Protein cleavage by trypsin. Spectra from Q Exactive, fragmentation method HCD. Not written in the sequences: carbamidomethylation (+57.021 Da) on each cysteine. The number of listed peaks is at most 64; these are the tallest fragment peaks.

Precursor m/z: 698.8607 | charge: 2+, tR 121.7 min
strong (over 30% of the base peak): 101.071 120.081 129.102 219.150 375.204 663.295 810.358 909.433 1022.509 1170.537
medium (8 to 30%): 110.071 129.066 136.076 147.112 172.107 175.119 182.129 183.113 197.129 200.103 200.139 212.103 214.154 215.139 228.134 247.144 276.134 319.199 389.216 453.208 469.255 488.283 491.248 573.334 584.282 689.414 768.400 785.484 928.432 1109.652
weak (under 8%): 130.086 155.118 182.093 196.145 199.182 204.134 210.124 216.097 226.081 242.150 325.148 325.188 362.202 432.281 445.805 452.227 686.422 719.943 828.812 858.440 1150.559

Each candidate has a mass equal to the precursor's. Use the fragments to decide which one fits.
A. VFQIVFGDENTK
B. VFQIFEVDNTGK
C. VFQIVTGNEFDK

Option A: VFQIVFGDENTK.

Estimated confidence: firm, 99%
What each peak is:
101.071	imm(Q)
120.081	imm(F)
129.102	y1-H2O
130.086	y1-NH3
147.112	y1
219.150	a2
247.144	b2
362.202	y3
375.204	b3
488.283	b4
491.248	y4
663.295	y6
810.358	y7
909.433	y8
1022.509	y9
1150.559	y10
Likely interfering peptide: QASPNIVIALAGNK/2 at m/z 698.40, with b2 200.103, y4 389.216, y6 573.334, y7 686.422, y8 785.484